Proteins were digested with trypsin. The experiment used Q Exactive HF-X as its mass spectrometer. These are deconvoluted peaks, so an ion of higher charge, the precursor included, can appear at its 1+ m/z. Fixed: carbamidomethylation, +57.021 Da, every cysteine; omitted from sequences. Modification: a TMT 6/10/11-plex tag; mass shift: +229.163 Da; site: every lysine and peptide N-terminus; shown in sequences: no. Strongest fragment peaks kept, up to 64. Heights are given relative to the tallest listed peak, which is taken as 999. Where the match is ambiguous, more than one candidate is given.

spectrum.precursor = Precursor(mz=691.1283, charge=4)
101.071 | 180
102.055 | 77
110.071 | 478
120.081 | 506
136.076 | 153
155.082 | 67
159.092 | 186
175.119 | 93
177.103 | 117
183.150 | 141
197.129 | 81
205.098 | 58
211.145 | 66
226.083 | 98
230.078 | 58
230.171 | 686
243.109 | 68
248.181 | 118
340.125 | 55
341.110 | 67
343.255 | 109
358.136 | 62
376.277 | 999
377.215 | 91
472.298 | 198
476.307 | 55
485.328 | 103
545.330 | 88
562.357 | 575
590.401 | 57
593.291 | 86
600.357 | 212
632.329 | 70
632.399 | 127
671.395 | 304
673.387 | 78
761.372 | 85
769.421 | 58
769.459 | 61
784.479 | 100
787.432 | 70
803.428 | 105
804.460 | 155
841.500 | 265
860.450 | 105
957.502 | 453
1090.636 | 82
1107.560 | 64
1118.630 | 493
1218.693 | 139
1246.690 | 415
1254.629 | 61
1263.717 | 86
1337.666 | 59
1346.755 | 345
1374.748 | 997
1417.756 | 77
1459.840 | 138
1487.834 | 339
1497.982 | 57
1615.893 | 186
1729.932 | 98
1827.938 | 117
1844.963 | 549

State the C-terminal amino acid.
K (lysine).

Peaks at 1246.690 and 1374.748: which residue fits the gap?
The distance between the peaks is 128.058, which fits the residue mass of glutamine (Q), 128.059.

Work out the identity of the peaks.
376.277 is y1 +K; 562.357 is y2 +W; 804.460 is y4 +NQ; 343.255 is b1 +L; 472.298 is b2 +E; 632.329 is b3 +C; 761.372 is b4 +E; 1118.630 is b5 +K; 1246.690 is b6 +Q; 1374.748 is b7 +Q; 1487.834 is b8 +I; 1615.893 is b9 +Q; 1729.932 is b10 +N; 1844.963 is b11 +D; 545.330 is y2-NH3; 673.387 is y3-NH3; 787.432 is y4-NH3; 1827.938 is b11-NH3; 1090.636 is a5; 1218.693 is a6; 1346.755 is a7; 1459.840 is a8; 230.078 is ND internal; 243.109 is QN internal; 358.136 is QND internal; 101.071 is imm(Q); 102.055 is imm(E); 159.092 is imm(W); 230.171 is tag ion

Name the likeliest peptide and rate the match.
LECEKQQIQNDLNQWK - 0.99